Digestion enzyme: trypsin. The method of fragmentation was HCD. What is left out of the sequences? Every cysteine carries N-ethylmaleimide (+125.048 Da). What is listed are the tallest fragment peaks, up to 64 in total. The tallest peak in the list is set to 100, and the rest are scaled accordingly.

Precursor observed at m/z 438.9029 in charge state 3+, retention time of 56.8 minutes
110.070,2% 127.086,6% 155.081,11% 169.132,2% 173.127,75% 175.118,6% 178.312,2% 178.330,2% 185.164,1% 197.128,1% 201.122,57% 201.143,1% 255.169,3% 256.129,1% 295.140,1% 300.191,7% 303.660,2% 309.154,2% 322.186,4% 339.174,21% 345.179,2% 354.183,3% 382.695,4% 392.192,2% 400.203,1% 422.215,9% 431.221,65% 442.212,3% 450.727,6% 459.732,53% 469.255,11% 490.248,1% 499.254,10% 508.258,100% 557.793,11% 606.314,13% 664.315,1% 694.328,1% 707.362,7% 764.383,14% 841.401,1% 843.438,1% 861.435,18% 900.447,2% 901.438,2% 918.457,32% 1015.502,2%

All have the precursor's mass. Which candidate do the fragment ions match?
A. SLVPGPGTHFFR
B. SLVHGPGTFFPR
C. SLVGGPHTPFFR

A.

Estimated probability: 0.99
Identified fragments:
y1	175.118
y2	322.186
y3	469.255
y4	606.314
y4^2	303.660
y5	707.362
y5^2	354.183
y6	764.383
y6^2	382.695
y7	861.435
y7^2	431.221
y8	918.457
y8^2	459.732
y9	1015.502
y9^2	508.258
y9^3	339.174
y10^2	557.793
b2	201.122
b3	300.191
y5-18^2	345.179
y7-18^2	422.215
y8-18	900.447
y8-17	901.438
y8-18^2	450.727
y9-18^2	499.254
a2	173.127
internal PG-28	127.086
internal PG	155.081
internal VP-28	169.132
internal VP	197.128
internal PGT	256.129
internal PGPG	309.154
imm(H)	110.070